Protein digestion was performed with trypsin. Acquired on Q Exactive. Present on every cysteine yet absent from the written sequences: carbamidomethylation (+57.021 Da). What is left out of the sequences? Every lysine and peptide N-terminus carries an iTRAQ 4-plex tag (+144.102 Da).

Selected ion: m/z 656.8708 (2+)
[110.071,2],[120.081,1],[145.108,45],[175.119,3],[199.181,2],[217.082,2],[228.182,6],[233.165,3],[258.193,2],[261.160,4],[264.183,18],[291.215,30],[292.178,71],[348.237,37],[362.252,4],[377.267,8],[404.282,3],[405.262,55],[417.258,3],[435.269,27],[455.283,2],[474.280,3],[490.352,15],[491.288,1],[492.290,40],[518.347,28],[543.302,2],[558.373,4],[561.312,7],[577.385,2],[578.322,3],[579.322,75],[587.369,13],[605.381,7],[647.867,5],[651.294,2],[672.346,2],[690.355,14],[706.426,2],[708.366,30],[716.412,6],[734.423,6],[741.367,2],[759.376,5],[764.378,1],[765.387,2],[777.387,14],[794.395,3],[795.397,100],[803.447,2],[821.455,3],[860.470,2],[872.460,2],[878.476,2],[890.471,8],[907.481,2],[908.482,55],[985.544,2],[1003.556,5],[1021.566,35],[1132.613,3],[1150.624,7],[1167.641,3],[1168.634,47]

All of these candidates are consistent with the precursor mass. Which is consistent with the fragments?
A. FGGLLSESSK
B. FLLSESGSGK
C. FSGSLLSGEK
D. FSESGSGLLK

B, which is FLLSESGSGK. b and y ions matched in the spectrum: 3 for A, 16 for B, 3 for C and 3 for D.

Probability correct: 99%
Peak identities:
| m/z | ion |
|---|---|
| 291.215 | y1 |
| 348.237 | y2 |
| 435.269 | y3 |
| 492.290 | y4 |
| 579.322 | y5 |
| 708.366 | y6 |
| 795.397 | y7 |
| 908.482 | y8 |
| 1021.566 | y9 |
| 292.178 | b1 |
| 405.262 | b2 |
| 518.347 | b3 |
| 605.381 | b4 |
| 734.423 | b5 |
| 821.455 | b6 |
| 878.476 | b7 |
| 417.258 | y3-18 |
| 474.280 | y4-18 |
| 561.312 | y5-18 |
| 690.355 | y6-18 |
| 777.387 | y7-18 |
| 890.471 | y8-18 |
| 1003.556 | y9-18 |
| 587.369 | b4-18 |
| 716.412 | b5-18 |
| 803.447 | b6-18 |
| 860.470 | b7-18 |
| 264.183 | a1 |
| 377.267 | a2 |
| 490.352 | a3 |
| 577.385 | a4 |
| 706.426 | a5 |
| 647.867 | prec-18^2 |
| 217.082 | int. SE |
| 120.081 | imm(F) |
| 145.108 | cleaved tag |